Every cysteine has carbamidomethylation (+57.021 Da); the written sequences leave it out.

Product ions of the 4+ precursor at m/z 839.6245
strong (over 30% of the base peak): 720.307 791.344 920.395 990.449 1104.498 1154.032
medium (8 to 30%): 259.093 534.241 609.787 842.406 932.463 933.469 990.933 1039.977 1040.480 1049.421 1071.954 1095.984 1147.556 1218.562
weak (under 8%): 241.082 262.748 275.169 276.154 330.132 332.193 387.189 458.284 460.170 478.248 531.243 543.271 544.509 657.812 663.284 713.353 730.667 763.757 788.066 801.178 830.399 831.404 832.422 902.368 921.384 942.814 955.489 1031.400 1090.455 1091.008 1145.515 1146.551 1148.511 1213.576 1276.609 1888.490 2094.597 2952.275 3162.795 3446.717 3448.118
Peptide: VAQREEELEETGNQHNDVEVEEAGEEEEK 99%
Modifications: none | Calculated mass: 3354.4608 Da | Matched intensity: 70% | Organism: Mus musculus
Peak annotations:
mz,ion
1104.498,b19++
720.307,y6
791.344,y7
990.449,b17++
1154.032,b20++
920.395,y8
1040.480,b18++ 13C
1049.421,y9
1039.977,b18++
259.093,internal-EE
1095.984,b19-NH3++
842.406,b7
534.241,y4
1218.562,b21++
1071.954,y19++
1148.511,y10
241.082,internal-EE-H2O
955.489,b8
1031.400,y9-H2O
276.154,y2
657.812,b11++
902.368,y8-H2O
1145.515,b20-NH3++
478.248,b8++
713.353,b6
1213.576,b10
663.284,y5
387.189,y3-H2O
330.132,internal-EEA

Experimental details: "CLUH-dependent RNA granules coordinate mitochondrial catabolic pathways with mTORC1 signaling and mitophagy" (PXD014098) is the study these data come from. The sample was obtained from Mus musculus. Cleaved with trypsin. Which instrument and fragmentation? Q Exactive and HCD.